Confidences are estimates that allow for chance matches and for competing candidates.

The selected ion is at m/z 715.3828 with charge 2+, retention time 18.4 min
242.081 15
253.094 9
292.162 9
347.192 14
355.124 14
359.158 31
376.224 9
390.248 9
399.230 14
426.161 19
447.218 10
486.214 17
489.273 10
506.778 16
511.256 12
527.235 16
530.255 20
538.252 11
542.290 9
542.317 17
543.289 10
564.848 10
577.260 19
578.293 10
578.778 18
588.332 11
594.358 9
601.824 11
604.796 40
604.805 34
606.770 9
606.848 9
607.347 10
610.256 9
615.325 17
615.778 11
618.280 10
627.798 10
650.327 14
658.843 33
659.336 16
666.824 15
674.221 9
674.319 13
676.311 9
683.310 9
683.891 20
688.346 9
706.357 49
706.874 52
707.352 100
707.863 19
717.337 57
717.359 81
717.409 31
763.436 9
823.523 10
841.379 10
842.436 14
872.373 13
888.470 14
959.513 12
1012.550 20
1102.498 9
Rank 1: ISQEIRDVAAAEK (99%)
Modifications: none | Theoretical neutral mass: 1428.7573 Da | Precursor mass error: -4.3 ppm | Explained intensity: 18% | Protein match: Phosphomethylpyrimidine synthase (thiC, A0AAC9CY83)
Labelled peaks: 347.192 (y3), 489.273 (y5), 588.332 (y6), 615.325 (y11(2+)), 658.843 (y12(2+)), 842.436 (b7), 1012.550 (b9), 506.778 (b9(2+)), 542.290 (b10(2+)), 650.327 (y12-NH3(2+)), 706.874 (parent-NH3(2+))

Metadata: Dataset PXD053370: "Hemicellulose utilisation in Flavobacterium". The sample material stems from Flavobacterium sp. F52. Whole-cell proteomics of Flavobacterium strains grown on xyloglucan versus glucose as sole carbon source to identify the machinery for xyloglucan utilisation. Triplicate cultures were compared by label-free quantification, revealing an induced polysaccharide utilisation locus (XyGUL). Cultures harvested at mid-late growth, lysed by boiling in LDS buffer, single SDS-PAGE gel band excised, reduced/alkylated, trypsin digested; nanoLC-ESI-MS/MS on Orbitrap Fusion, 60 min gradient, 25 cm column; MaxQuant LFQ. Digestion: trypsin. Which instrument? Orbitrap Fusion.